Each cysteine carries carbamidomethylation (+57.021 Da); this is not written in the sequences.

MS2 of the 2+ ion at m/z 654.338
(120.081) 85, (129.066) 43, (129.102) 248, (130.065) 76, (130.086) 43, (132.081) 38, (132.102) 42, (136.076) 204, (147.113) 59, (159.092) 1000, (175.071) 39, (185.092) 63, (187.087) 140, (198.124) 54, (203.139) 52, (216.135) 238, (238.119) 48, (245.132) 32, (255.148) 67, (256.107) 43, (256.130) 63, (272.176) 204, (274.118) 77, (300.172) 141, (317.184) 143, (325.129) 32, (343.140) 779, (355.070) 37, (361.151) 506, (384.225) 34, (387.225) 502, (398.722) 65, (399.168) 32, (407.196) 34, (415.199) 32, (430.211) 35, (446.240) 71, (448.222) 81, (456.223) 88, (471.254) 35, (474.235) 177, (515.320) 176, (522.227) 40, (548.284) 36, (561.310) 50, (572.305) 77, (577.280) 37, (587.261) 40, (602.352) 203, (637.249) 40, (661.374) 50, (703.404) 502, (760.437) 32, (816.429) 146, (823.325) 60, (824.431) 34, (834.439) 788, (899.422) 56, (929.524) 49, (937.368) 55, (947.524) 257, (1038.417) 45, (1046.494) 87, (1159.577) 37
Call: SSWLMTSKPSAL (firm)
Mods: none; Chemical formula: C58H94N14O18S; Explained intensity: 76%; Bonds covered: 9 of 11; Species: Homo sapiens; Observed mass: 1306.661 Da; Residues whose order the peaks leave open: P9-S10
Peak labels:
159.092 Imm-W
834.439 y8
343.140 b3-H2O
361.151 b3
703.404 y7
387.225 y4
947.524 y9
216.135 int. SK
272.176 int. WL-CO
602.352 y6
474.235 b4
515.320 y5
816.429 y8-H2O
317.184 int. TSK
300.172 int. WL
456.223 b4-H2O
448.222 int. MTSK
274.118 int. SW
446.240 a4
256.130 int. PSA
185.092 int. PS
198.124 int. SK-H2O
203.139 y2
238.119 int. PSA-H2O
256.107 int. SW-H2O
132.102 y1
587.261 b5-H2O
175.071 b2
384.225 int. KPSA
245.132 int. LM

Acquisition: The sample analysed here came from Homo sapiens. Dissociation method: HCD.